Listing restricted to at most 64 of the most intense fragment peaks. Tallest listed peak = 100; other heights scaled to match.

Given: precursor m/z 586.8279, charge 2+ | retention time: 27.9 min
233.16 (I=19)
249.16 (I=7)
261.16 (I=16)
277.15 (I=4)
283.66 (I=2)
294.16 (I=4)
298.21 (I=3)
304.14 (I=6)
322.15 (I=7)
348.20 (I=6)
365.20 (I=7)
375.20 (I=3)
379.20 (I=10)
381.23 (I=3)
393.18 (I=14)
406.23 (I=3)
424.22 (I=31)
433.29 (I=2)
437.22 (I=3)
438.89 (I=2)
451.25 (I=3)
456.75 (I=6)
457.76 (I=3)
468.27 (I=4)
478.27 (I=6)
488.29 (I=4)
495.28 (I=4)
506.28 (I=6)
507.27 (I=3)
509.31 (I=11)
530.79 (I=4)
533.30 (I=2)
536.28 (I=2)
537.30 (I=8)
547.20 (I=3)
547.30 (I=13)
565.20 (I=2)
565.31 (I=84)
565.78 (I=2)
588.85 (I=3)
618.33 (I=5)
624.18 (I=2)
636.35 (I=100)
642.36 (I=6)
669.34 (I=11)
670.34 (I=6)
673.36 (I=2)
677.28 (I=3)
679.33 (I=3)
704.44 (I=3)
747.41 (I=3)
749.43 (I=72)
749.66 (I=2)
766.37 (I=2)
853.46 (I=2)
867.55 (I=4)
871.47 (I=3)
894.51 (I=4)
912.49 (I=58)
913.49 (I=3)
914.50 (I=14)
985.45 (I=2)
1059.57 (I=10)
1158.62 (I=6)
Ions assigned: [(636.35, "y6"), (565.31, "y5"), (749.43, "y7"), (912.49, "y8"), (424.22, "b3"), (233.16, "a2"), (261.16, "b2"), (547.30, "y5-H2O"), (509.31, "a4"), (1059.57, "y9"), (537.30, "b4"), (322.15, "int. PSH"), (249.16, "int. YI-CO"), (456.75, "y8++"), (618.33, "y6-H2O"), (468.27, "y4"), (277.15, "int. YI"), (381.23, "y3")]
Candidates:
  LFYIAPSHPK [0.99]
Calculated monoisotopic mass: 1171.6390 Da
Error: +1.9 ppm
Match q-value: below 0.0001
Neutral mass: 1171.641 Da

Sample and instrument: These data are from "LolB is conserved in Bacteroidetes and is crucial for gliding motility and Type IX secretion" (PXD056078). The sample was prepared from Flavobacterium johnsoniae. The proteins had been digested by trypsin. The measurements were made on timsTOF Pro.